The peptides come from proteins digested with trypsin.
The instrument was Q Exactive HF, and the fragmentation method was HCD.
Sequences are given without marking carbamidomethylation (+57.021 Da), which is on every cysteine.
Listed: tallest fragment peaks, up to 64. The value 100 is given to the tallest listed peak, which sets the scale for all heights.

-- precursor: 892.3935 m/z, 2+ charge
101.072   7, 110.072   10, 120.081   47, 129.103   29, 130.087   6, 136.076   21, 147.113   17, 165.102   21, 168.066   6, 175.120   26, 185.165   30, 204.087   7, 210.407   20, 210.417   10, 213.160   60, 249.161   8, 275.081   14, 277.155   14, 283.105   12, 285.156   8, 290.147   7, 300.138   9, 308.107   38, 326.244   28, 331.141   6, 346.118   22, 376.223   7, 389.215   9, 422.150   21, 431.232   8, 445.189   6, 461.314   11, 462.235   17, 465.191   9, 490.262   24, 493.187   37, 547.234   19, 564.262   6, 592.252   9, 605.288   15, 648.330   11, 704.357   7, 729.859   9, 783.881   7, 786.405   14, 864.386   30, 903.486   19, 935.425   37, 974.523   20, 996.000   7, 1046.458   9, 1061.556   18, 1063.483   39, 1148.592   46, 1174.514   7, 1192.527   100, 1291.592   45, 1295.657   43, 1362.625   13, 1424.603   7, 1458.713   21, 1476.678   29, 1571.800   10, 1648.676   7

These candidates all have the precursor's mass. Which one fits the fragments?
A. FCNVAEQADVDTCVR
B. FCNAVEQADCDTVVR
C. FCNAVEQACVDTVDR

C
Count the b and y ions that match: 10 for A, 12 for B and 17 for C.

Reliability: 99%
Fragment ions:
ion	m/z
Q immonium	101.072
F immonium	120.081
y1	175.120
internal CN	275.081
internal NAV	285.156
y2	290.147
b2	308.107
internal ACV	331.141
internal CNA	346.118
y3	389.215
b3	422.150
internal CNAV	445.189
a4	465.191
y4	490.262
b4	493.187
a5	564.262
b5	592.252
y5	605.288
y6	704.357
y7	864.386
y8	935.425
y9-NH3	1046.458
y9	1063.483
y10-H2O	1174.514
y10	1192.527
y11	1291.592
y12	1362.625
y13	1476.678